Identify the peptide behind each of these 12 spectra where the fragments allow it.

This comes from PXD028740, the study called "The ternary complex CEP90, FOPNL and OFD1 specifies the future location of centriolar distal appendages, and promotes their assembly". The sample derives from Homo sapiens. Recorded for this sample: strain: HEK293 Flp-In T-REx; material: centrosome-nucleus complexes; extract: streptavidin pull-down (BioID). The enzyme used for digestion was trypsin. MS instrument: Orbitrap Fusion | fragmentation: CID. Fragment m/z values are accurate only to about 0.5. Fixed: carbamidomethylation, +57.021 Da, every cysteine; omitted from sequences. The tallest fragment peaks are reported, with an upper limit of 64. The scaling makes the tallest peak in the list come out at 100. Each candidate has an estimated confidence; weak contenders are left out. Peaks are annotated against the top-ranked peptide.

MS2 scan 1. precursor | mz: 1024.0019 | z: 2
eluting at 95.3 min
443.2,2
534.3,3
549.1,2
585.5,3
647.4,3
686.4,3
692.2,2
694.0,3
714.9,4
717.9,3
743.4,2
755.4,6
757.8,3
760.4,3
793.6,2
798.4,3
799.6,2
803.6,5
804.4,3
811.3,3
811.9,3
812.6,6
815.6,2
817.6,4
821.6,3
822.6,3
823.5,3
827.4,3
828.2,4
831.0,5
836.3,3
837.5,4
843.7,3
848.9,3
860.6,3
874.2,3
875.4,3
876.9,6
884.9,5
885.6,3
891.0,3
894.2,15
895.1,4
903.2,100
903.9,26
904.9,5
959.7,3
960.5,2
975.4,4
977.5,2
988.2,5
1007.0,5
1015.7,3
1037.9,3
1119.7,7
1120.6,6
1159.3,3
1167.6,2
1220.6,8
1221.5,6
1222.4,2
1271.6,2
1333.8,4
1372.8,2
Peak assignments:
534.3	y4
647.4	y5 +I
760.4	y6 +L
975.4	y8 +TN
1119.7	y10 +GS
1220.6	y11 +T
1333.8	y12 +L
903.2	y17 2+
827.4	b8
743.4	y6-NH3
894.2	y17-H2O 2+
686.4	a7
1120.6	y10 isotope
1221.5	y11 isotope
Leading candidate: ELPGSTELTGSTNLITHYN
P(correct): 99%
Could also be: none
Modifications: none
Explained intensity: 47%

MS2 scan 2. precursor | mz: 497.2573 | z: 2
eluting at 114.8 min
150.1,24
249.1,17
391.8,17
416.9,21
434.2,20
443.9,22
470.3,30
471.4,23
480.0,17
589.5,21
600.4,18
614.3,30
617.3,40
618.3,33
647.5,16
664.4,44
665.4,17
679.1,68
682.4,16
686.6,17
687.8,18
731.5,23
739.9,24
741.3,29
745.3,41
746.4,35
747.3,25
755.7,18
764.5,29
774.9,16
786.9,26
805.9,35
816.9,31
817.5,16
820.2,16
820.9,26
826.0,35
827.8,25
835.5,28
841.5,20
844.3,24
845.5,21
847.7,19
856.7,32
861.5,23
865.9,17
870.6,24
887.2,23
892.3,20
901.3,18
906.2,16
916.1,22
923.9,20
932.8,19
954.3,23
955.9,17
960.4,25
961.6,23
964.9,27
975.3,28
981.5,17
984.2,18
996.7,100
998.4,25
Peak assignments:
150.1	y1 +M
249.1	y2 +V
470.3	b4
617.3	b5 +F
745.3	b6 +Q
844.3	b7 +V
Leading candidate: VEQLFQVM
P(correct): 40%
Could also be: something unlisted - 60%

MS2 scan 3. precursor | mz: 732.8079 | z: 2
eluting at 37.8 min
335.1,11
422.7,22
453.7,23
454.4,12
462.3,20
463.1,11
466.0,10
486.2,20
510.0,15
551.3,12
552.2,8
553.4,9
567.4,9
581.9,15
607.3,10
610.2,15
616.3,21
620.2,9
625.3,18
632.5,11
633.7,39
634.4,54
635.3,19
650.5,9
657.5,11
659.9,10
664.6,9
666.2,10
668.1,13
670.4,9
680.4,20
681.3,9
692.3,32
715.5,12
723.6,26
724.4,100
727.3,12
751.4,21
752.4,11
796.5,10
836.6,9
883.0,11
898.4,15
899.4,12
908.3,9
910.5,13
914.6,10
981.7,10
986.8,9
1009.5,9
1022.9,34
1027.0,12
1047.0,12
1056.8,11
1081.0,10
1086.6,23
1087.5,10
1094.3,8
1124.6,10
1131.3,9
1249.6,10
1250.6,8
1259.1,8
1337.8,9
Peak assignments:
335.1	y2 +CR
551.3	y4 +TD
751.4	y6 +SI
898.4	y7 +M[+15.9949]
1086.6	y9 +ST
1249.6	y10 +Y
567.4	b5
914.6	b8 +M[+15.9949]SI
752.4	y6 isotope
1087.5	y9 isotope
1250.6	y10 isotope
Leading candidate: QSYSTM[+15.9949]SITDCR
P(correct): 99%
Could also be: none
Modifications: oxidation on M6
Explained intensity: 14%

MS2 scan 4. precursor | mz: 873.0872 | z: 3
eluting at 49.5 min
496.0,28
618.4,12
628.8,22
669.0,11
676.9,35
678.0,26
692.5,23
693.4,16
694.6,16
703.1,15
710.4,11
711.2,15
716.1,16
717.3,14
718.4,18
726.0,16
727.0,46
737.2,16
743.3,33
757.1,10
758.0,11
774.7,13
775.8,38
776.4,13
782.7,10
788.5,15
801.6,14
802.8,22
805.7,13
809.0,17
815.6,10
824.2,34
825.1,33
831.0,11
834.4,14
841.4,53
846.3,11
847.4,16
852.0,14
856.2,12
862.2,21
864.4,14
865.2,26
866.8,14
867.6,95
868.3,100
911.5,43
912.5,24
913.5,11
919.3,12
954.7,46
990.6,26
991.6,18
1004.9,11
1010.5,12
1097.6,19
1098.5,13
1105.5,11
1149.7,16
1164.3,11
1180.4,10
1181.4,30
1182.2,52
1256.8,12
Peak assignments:
990.6	y9
496.0	y9 2+
1105.5	y10 +D
841.4	y15 2+
954.7	y17 2+ +PQ[+0.9840]
1181.4	y21 2+
710.4	b6
692.5	b12 2+
757.1	b13 2+ +E
788.5	y7-H2O
991.6	y9 isotope
Leading candidate: QKPQEVPQ[+0.9840]ENGM[+15.9949]EDPSISFSKPK
P(correct): 45%
Could also be: QKPQEVPQEN[+0.9840]GM[+15.9949]EDPSISFSKPK - 30%; something unlisted - 25%

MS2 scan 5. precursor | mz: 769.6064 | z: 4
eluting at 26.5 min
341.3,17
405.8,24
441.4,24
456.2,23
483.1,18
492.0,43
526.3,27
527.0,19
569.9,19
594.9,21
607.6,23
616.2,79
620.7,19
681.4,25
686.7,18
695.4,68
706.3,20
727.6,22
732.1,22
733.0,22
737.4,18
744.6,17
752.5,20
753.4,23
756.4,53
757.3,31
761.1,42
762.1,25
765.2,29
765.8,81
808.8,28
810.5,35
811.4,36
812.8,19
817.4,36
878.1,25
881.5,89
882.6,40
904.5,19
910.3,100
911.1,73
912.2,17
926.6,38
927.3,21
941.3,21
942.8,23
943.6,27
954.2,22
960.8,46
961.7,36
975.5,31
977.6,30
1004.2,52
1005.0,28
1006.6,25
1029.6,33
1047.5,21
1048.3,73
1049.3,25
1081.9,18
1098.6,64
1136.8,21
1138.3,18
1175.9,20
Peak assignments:
1006.6	y9
752.5	y14 2+
910.3	y17 2+ +GEE
960.8	y18 2+ +T
1004.2	y19 2+ +S
1047.5	y20 2+ +S
456.2	b4
681.4	b7 +PGA
341.3	b7 2+
810.5	b8 +E
405.8	b8 2+
441.4	b9 2+ +A
492.0	b10 2+ +T
881.5	b9 or y16 2+
765.2	precursor-H2O 4+
Leading candidate: RVAEPGAEATSSTGEESGSEHPPAVPM[+15.9949]HNK
P(correct): 85%
Could also be: something unlisted - 15%
Modifications: oxidation on M27
Explained intensity: 27%

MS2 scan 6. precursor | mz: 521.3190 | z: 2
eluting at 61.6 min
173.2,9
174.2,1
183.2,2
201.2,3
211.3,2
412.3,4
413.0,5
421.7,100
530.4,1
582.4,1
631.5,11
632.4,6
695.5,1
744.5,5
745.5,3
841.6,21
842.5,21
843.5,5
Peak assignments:
530.4	y5
631.5	y6 +T
744.5	y7 +L
841.6	y8 +P
421.7	y8 2+
201.2	b2 +SL
412.3	y8-H2O 2+
183.2	b2-H2O
173.2	a2
632.4	y6 isotope
Leading candidate: SLPLTQAALK
P(correct): 90%
Could also be: none
Modifications: none
Explained intensity: 80%

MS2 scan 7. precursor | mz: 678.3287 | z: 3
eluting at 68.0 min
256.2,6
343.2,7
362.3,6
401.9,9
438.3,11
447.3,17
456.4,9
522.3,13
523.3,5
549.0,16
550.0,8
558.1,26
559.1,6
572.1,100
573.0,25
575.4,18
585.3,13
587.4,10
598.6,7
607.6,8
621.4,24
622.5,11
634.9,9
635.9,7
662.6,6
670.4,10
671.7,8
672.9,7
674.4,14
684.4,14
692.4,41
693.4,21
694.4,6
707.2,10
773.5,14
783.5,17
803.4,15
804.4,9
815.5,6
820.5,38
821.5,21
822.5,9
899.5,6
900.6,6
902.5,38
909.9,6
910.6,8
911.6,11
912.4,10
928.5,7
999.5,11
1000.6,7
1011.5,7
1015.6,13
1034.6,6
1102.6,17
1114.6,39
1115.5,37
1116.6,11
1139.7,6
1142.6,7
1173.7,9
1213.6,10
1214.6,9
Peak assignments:
362.3	y3 +SQK
522.3	y4 +C
621.4	y5 +V
692.4	y6 +A
820.5	y7 +Q
1034.6	y9 +DV
815.5	b7
928.5	b8 +L
999.5	b9 +A
1114.6	b10 +D
1213.6	b11 +V
607.6	b11 2+
707.2	b13 2+ +QA
674.4	y6-H2O
803.4	y7-NH3
902.5	y8-NH3
911.6	b8-NH3
549.0	b10-H2O 2+
523.3	y4 isotope
622.5	y5 isotope
693.4	y6 isotope
804.4	y7-NH3 isotope
821.5	y7 isotope
1000.6	b9 isotope
1214.6	b11 isotope
Leading candidate: NTFVHESLADVQAVCSQK
P(correct): 99%
Could also be: none
Modifications: only the fixed ones
Explained intensity: 43%

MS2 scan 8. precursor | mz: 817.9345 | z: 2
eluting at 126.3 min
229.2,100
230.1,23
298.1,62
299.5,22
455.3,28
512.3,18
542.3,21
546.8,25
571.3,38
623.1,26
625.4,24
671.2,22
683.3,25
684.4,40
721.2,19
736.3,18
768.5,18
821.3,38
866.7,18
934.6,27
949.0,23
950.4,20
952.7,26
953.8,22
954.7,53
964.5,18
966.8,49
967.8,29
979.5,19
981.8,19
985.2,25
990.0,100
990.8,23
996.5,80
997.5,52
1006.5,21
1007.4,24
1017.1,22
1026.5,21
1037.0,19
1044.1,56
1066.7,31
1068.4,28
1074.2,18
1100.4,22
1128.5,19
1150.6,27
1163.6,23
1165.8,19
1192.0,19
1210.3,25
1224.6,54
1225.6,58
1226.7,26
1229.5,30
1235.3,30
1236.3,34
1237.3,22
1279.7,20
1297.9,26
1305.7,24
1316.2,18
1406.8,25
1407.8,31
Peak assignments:
229.2	y2 +PL
683.3	y6
1224.6	y11
298.1	b3 +AIL
736.3	b7
952.7	b9 +SE
1163.6	b11 +PN
1406.8	b13 +NE
455.3	y4-NH3
934.6	b9-H2O
Leading candidate: AILLPDLSEPNNEPL
P(correct): 98%
Could also be: none
Modifications: none
Explained intensity: 20%

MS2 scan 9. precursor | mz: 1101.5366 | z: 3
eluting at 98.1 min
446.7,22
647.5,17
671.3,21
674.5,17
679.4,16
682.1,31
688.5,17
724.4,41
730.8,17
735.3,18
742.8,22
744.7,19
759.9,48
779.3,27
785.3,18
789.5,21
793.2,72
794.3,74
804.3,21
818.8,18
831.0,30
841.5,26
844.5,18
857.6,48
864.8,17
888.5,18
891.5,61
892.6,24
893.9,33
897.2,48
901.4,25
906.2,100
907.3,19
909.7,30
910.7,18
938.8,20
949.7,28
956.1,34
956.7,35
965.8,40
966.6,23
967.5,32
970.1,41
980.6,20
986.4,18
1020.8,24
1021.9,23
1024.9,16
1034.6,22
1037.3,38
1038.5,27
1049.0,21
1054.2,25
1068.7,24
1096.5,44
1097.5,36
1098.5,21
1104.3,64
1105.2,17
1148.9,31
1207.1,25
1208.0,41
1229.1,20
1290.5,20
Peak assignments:
794.3	y8
891.5	y9 +P
793.2	y17 2+
857.6	y18 2+ +E
906.2	y19 2+ +P
1104.3	y23 2+
779.3	b8
1096.5	b11 +FGL
965.8	b20 2+
679.4	y7-H2O
682.1	b7 or b14 2+
892.6	y9 isotope
1097.5	b11 isotope
Leading candidate: SPSHSGEPFGLPGLEPEPGGPQAGEPPPPLAGDK
P(correct): 90%
Could also be: none
Modifications: none
Explained intensity: 34%

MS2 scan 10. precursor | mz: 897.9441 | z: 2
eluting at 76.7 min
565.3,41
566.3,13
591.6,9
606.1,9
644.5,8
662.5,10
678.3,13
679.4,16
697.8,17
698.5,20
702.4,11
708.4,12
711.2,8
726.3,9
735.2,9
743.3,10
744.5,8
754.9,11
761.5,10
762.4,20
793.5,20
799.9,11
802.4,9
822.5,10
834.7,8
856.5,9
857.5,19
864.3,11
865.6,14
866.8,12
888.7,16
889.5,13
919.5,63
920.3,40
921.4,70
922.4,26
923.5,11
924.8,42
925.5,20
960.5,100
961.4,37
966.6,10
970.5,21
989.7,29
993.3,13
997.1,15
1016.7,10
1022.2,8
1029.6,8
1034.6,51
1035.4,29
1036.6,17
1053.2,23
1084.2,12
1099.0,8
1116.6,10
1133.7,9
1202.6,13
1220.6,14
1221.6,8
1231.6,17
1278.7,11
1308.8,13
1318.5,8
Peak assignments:
565.3	y5
678.3	y6 +L
793.5	y7 +D
864.3	y8 +A
921.4	y9 +G
1034.6	y10 +L
1133.7	y11 +V
1220.6	y12 +S
762.4	y15 2+ +TN[+0.9840]S
662.5	b7
761.5	b8 +V
644.5	b7-H2O
743.3	b8-H2O
856.5	b9-H2O
857.5	b9-NH3
566.3	y5 isotope
922.4	y9 isotope
1035.4	y10 isotope
1221.6	y12 isotope
Leading candidate: LASTN[+0.9840]SSVLGADLPSSM[+15.9949]K
P(correct): 75%
Could also be: something unlisted - 25%

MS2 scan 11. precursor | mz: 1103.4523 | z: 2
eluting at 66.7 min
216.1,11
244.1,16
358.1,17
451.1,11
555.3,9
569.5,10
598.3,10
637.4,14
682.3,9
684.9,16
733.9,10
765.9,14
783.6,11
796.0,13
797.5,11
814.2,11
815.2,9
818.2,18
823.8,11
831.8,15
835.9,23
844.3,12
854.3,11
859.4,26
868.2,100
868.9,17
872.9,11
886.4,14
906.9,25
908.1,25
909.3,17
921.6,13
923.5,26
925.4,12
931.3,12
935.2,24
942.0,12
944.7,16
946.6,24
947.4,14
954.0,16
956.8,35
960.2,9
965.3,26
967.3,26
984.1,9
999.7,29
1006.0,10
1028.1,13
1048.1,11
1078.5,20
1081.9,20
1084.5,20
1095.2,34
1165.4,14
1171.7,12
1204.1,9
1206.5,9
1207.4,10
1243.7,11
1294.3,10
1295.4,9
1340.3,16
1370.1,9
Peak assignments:
244.1	y2 +PK
1294.3	y11
868.2	y15 2+
358.1	b3 +IDE
569.5	b5 +NP
682.3	b6 +L
797.5	b7 +D
818.2	y7-NH3
947.4	y8-NH3
1295.4	y11 isotope
Leading candidate: IDENPLDDNSEEEM[+15.9949]EDAPK
P(correct): 50%
Could also be: something unlisted - 50%

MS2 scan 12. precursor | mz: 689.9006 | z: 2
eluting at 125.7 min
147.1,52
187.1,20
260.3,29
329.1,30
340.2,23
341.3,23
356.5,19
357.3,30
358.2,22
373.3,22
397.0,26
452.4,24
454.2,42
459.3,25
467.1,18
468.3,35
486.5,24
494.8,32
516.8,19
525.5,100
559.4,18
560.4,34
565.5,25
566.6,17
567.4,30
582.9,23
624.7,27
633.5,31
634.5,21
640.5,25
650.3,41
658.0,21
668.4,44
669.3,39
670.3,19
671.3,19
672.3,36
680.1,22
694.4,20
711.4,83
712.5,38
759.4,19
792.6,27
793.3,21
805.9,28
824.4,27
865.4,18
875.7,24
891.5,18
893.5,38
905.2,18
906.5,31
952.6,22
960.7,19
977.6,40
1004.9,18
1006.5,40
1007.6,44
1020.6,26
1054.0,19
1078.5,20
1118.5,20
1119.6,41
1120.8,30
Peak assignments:
147.1	y1 +Q
260.3	y2 +L
373.3	y3 +L
486.5	y4 +I
711.4	y6 +PQ
824.4	y7 +L
668.4	b6
893.5	b8 +PQ
1006.5	b9 +I
1119.6	b10 +L
468.3	y4-H2O
694.4	y6-NH3
650.3	b6-H2O
187.1	a2
712.5	y6 isotope
Leading candidate: ITPENLPQILLQ
P(correct): 99%
Could also be: none
Modifications: none
Explained intensity: 30%